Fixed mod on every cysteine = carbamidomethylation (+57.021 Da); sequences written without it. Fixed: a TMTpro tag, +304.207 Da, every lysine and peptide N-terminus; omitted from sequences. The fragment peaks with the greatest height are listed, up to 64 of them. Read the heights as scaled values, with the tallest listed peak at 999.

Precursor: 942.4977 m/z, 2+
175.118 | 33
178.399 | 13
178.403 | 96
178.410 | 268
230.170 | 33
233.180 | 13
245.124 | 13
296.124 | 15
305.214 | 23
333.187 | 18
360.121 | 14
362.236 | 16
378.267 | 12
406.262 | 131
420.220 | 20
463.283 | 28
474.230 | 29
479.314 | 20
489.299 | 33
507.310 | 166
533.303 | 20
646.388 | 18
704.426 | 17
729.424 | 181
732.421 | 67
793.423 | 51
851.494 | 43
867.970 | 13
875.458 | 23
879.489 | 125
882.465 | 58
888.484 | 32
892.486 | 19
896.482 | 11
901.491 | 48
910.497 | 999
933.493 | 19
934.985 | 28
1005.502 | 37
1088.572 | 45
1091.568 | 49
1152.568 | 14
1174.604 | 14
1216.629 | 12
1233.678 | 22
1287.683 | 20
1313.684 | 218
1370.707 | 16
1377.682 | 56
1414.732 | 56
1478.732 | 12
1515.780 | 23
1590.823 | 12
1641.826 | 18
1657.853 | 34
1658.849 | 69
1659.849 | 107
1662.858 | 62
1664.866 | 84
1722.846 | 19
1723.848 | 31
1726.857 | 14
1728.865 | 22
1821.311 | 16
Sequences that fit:
* TTPQFPDM(ox)ILSASR | confident
Chemical formula: C76[13C]7H135N19[15N]2O26S
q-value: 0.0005
Source protein: Small ribosomal subunit protein RACK1 (RACK1, P63244)
Residues: 23-36
Precursor neutral mass: 1882.981 Da
Termini: one end was not made by the enzyme
Stretches of unproven order: P3-Q4, P6-D7, A12-S13
Peaks accounted for:
* 175.12 = y1+
* 333.19 = y3+
* 420.22 = y4+
* 533.30 = y5+
* 646.39 = y6+
* 793.42 = y7+
* 1005.50 = y9+
* 1152.57 = y10+
* 1377.68 = y12+
* 1478.73 = y13+
* 406.26 = b1+
* 507.31 = b2+
* 732.42 = b4+
* 879.49 = b5+
* 1091.57 = b7+
* 245.12 = y2-NH3+
* 729.42 = y7-CH4SO+
* 1088.57 = y10-CH4SO+
* 1216.63 = y11-CH4SO+
* 1313.68 = y12-CH4SO+
* 1414.73 = y13-CH4SO+
* 489.30 = b2-H2O+
* 1174.60 = b8-CH4SO+
* 1287.68 = b9-CH4SO+
* 378.27 = a1+
* 479.31 = a2+
* 704.43 = a4+
* 851.49 = a5+
* 910.50 = parent-CH4SO++
* 933.49 = parent-H2O++
* 360.12 = int(PDM(ox))
* 305.21 = cleaved tag

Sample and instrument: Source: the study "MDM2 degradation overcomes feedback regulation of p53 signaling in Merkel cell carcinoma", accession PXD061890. Source organism: Homo sapiens. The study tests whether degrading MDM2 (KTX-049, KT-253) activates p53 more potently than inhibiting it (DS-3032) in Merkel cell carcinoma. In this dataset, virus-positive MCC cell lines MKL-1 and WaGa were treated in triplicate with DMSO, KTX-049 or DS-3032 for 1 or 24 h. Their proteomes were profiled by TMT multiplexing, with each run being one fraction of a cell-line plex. Proteolysis was carried out with trypsin. Recorded with HCD fragmentation (instrument: Orbitrap Fusion Lumos).